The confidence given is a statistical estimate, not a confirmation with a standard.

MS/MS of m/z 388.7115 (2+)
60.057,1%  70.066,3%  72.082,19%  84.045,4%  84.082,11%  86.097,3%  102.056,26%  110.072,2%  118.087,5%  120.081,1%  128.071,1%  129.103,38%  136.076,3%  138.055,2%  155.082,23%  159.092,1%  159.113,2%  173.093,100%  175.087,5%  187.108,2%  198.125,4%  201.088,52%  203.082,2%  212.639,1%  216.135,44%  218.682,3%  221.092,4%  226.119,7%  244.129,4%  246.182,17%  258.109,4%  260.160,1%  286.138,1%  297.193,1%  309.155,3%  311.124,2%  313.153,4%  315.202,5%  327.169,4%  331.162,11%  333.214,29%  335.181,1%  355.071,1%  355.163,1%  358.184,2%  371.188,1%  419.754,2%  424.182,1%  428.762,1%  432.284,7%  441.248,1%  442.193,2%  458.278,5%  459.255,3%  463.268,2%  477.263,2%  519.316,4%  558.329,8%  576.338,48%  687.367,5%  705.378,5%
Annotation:
72.082	imm V
84.045	imm E-H2O
84.082	imm K-NH3
102.056	imm E
118.087	y1
159.113	int SV-CO
173.093	a2
187.108	int SV
198.125	int SK-H2O
201.088	b2
216.135	int SK
226.119	int GSV-H2O
244.129	int GSV
246.182	y2
258.109	b3
260.160	y5 2+
315.202	y3-H2O
331.162	int GSVS
333.214	y3
432.284	y4
519.316	y5
558.329	y6-H2O
576.338	y6
687.367	y7-H2O
705.378	y7
ID: AEGSVSKV [99%]
Mods: none
Formula: C32H57N9O13
Calculated monoisotopic mass: 775.4076 Da
Bonds covered: 7 of 7
From protein: A-kinase anchor protein 9 (AKAP9, Q99996)
Residues: 1031-1038
Species: Homo sapiens
Precursor neutral mass: 775.408 Da
Order not shown by the fragments: none

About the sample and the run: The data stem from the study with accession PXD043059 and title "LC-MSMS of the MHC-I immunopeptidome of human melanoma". Organism(s): Homo sapiens. Experimental condition: extract: MHC class I immunoprecipitated peptides. Undigested sample; no protease applied. MS/MS acquired on orbitrap.